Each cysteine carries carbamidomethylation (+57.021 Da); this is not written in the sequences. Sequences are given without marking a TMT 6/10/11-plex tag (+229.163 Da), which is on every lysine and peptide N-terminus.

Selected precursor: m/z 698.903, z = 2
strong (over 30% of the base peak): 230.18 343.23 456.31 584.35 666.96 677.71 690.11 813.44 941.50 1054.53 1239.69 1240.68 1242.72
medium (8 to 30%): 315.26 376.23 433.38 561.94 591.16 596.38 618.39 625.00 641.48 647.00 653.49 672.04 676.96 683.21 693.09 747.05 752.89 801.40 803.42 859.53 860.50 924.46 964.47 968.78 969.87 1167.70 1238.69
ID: ILQGCYGK, probability 99%
Modified residues: only the fixed ones
Calculated monoisotopic mass: 1395.7950 Da
Matched intensity: 51%
Bond coverage: 7 of 7
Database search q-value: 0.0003
Specificity: one end was not made by the enzyme
Identified fragments:
mz,ion
376.23,y1
433.38,y2
596.38,y3
813.44,y5
941.50,y6
1054.53,y7
343.23,b1
456.31,b2
584.35,b3
641.48,b4
801.40,b5
964.47,b6
924.46,y6-NH3
315.26,a1
690.11,precursor-H2O²⁺

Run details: Source organism: Rattus norvegicus. Recorded for this sample: strain: Han Wistar (RjHan:WI); time: 12 weeks on diet; diet: CDAA and CSAA animals mixed in one TMT plex. Cleavage enzyme: trypsin. How were the spectra acquired? On Orbitrap Fusion Lumos, using CID. Expect fragment mass errors of up to 0.5 m/z.